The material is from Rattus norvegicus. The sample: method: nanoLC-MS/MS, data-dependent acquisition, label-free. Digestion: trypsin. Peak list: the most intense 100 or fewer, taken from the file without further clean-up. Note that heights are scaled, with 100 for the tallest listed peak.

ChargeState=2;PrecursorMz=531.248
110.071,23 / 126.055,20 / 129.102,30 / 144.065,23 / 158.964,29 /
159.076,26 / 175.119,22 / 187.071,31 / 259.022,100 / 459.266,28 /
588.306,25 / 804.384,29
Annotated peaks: {"159.08": "a2", "175.12": "y1", "187.07": "b2", "459.27": "y4", "588.31": "y5", "804.38": "y7"}
Proposed sequence: ADASEEGVQR [secure]
Modified residues: none; Formula: C41H68N14O19; Monoisotopic mass: 1060.4785 Da; Share of listed intensity explained: 42%; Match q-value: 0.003; Protein match: Cystatin-C (Cst3, P14841); Species: Rattus norvegicus; Specificity: one end was not made by the enzyme